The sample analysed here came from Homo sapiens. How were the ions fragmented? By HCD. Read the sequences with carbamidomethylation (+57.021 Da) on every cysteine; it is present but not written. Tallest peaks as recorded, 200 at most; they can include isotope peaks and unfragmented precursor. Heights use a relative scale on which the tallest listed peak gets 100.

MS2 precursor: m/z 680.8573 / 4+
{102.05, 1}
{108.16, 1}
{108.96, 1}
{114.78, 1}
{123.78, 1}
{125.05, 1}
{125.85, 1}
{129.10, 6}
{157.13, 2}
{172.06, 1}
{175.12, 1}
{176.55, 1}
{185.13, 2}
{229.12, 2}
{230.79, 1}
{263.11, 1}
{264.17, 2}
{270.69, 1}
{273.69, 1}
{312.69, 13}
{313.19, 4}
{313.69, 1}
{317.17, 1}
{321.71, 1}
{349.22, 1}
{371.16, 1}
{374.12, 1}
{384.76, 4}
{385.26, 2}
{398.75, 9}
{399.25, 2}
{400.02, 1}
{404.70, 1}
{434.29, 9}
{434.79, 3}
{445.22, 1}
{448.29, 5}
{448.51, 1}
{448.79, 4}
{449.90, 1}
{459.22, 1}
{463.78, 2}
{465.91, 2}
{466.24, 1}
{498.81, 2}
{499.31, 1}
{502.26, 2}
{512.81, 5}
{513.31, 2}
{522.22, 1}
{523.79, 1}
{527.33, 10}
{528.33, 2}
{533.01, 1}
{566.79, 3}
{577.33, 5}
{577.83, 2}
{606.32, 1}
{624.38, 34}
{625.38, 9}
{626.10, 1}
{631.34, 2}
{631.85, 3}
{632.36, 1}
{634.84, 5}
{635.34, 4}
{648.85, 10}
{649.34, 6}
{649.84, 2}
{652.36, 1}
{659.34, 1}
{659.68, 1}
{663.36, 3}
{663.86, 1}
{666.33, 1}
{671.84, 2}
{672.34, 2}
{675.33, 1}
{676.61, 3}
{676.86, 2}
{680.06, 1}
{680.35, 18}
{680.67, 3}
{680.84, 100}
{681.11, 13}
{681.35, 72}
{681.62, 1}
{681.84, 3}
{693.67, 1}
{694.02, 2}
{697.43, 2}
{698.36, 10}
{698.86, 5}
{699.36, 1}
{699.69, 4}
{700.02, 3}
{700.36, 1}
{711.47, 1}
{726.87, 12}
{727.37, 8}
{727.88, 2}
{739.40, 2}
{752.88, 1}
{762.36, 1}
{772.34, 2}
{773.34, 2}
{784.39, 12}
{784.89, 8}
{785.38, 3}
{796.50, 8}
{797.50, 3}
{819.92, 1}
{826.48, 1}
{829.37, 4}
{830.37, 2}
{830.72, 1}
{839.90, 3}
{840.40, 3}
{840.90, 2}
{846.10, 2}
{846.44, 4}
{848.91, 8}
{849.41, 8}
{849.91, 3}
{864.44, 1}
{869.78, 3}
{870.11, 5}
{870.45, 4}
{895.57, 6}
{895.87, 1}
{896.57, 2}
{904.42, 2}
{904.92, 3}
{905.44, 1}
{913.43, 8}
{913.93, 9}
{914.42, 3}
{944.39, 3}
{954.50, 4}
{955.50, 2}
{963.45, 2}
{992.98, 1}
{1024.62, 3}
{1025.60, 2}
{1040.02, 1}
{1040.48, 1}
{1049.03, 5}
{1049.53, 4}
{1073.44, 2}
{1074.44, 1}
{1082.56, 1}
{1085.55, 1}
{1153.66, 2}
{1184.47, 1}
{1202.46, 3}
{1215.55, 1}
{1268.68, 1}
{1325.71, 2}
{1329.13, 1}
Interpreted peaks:
- 175.12: y1 +R
- 527.33: y5
- 264.17: y5(2+)
- 624.38: y6 +P
- 312.69: y6(2+)
- 739.40: y7 +D
- 954.50: y9 +SQ
- 606.32: y11(2+) +EK
- 698.36: y13(2+) +PS
- 465.91: y13(3+)
- 726.87: y14(2+) +G
- 784.39: y15(2+) +D
- 848.91: y16(2+) +E
- 913.43: y17(2+) +E
- 675.33: y19(3+) +VV
- 846.10: y23(3+)
- 869.78: y24(3+) +A
- 185.13: b2 +IA
- 697.43: b6
- 349.22: b6(2+)
- 796.50: b7 +V
- 398.75: b7(2+)
- 895.57: b8 +V
- 448.29: b8(2+)
- 1024.62: b9 +E
- 512.81: b9(2+)
- 1153.66: b10 +E
- 577.33: b10(2+)
- 1268.68: b11 +D
- 634.84: b11(2+)
- 1325.71: b12 +G
- 663.36: b12(2+)
- 819.92: b15(2+) +PSE
- 1049.03: b19(2+)
- 699.69: b19(3+)
- 839.90: y16-H2O(2+)
- 904.42: y17-H2O(2+)
- 1040.02: b19-H2O(2+)
- 157.13: a2
- 676.61: p-NH3(4+)
- 229.12: int VE
- 374.12: int EED
- 459.22: int KSQD
- 513.31: int KRVE
- 102.05: Imm-E
- 313.19: y6(2+) M+1
- 313.69: y6(2+) M+2
- 399.25: b7(2+) M+1
- 448.79: b8(2+) M+1
- 528.33: y5 M+1
- 577.83: b10(2+) M+1
- 625.38: y6 M+1
- 635.34: b11(2+) M+1
- 676.86: p-NH3(4+) M+1
- 698.86: y13(2+) M+1
- 699.36: y13(2+) M+2
- 700.02: b19(3+) M+1
- 700.36: b19(3+) M+2
- 727.37: y14(2+) M+1
- 727.88: y14(2+) M+2
- 784.89: y15(2+) M+1
- 785.38: y15(2+) M+2
- 797.50: b7 M+1
- 840.40: y16-H2O(2+) M+1
- 846.44: y23(3+) M+1
- 849.41: y16(2+) M+1
- 849.91: y16(2+) M+2
- 870.11: y24(3+) M+1
- 870.45: y24(3+) M+2
- 896.57: b8 M+1
- 904.92: y17-H2O(2+) M+1
- 913.93: y17(2+) M+1
- 955.50: y9 M+1
- 1049.53: b19(2+) M+1
Peptide matches:
  IAKRVEVVEEDGPSEKSQDPPALAR | 0.99
PTMs: none; Elemental formula: C116H194N34O41; Precursor error: -5.1 ppm; Cleavages seen: 16 of 24; Precursor neutral mass: 2719.400 Da; Order not fixed by the main ion series: K3-E6, P13-S14, S17-Q18, P21-A24